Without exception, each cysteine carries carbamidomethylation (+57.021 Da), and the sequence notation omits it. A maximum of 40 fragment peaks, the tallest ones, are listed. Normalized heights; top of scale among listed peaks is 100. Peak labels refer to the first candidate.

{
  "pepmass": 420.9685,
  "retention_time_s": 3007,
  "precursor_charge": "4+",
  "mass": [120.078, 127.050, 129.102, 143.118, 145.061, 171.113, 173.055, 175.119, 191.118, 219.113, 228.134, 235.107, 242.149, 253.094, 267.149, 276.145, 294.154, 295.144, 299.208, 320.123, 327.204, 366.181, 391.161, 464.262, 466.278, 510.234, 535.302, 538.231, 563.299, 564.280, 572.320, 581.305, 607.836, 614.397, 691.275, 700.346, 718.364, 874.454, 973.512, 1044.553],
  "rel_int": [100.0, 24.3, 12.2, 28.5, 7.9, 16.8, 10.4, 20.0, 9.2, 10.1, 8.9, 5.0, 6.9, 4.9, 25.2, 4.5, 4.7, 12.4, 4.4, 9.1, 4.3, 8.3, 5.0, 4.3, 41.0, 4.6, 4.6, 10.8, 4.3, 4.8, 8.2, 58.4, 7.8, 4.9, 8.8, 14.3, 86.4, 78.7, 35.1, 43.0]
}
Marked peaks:
y1 +R 175.119
y3 +YK 466.278
y4 +N[Deamidated] 581.305
y5 +H 718.364
y7 +GV 874.454
y8 +V 973.512
y9 +A 1044.553
y10²⁺ +V 572.320
y11²⁺ +A 607.836
b2 +GD 173.055
b3 +F 320.123
b5 +FA 538.231
y4-NH3 564.280
a2 145.061
a5 510.234
int. AV-CO 143.118
int. AV 171.113
int. FA-CO 191.118
int. FA 219.113
int. AVG 228.134
int. AVA 242.149
int. HN[Deamidated] 253.094
int. FF-CO 267.149
int. GVH 294.154
int. FF 295.144
int. VAVG 327.204
int. FFA 366.181
imm F 120.078
Best candidate: GDFFAVAVGVHN[Deamidated]YKR
Confidence in the match: high
PTMs: deamidation on N12
Calculated mass: 1679.8420 Da
Precursor mass error: +1.7 ppm
Explained intensity: 87%
Backbone bonds with an ion: 11 of 14
Protein's organism: Sordaria macrospora
Precursor neutral mass: 1679.845 Da
Residues the ladder does not order: G1-D2, G9-V10, Y13-K14

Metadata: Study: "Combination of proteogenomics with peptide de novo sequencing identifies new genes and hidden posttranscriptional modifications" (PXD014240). The sample was obtained from Sordaria macrospora. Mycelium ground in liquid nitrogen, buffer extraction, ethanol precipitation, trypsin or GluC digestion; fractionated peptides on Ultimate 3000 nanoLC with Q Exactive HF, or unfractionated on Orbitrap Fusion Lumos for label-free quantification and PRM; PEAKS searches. Sample conditions: strain: R19027 (wild type); genotype: wild type; genome: PRJNA391581; material: mycelium; time: 7 days; medium: BMM liquid medium; method: trypsin digestion, pH 8. enzyme=trypsin.